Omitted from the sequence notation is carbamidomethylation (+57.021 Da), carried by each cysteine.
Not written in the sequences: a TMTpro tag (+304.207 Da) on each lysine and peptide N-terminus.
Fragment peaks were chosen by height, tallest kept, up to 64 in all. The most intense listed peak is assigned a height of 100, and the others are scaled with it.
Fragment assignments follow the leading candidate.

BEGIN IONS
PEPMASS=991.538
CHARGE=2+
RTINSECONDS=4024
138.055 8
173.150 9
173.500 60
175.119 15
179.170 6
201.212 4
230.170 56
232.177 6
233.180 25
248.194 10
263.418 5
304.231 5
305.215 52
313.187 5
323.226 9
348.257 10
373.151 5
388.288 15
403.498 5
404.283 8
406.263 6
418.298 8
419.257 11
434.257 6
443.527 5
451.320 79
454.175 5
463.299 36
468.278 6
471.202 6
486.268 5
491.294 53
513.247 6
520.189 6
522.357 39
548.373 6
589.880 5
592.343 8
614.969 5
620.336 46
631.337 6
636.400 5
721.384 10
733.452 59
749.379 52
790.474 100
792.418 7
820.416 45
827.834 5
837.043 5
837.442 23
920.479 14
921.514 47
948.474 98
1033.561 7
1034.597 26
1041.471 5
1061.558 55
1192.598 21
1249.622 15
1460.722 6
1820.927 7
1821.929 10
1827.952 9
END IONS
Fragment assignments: {"451.32": "y1 +K", "522.36": "y2 +A", "636.40": "y3 +N", "733.45": "y4 +P", "790.47": "y5 +G", "921.51": "y6 +M", "1034.60": "y7 +L", "491.29": "b1 +W", "620.34": "b2 +E", "749.38": "b3 +E", "820.42": "b4 +A", "948.47": "b5 +Q", "1061.56": "b6 +L", "1192.60": "b7 +M", "1249.62": "b8 +G", "1460.72": "b10 +PN", "463.30": "a1", "592.34": "a2", "721.38": "a3", "792.42": "a4", "920.48": "a5", "1033.56": "a6", "313.19": "int(AQL)", "305.22": "tag ion"}
Peptide call: WEEAQLMGPNAK
Match confidence: 0.99
Monoisotopic mass: 1981.0588 Da | Share of listed intensity explained: 68% | Cleavages seen: 11 of 11 | Organism: Rattus norvegicus

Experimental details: Sample source (organism): Rattus norvegicus. Recorded for this sample: material: whole brain. Proteolytic enzyme: trypsin. Instrument and fragmentation method: Orbitrap Fusion, HCD.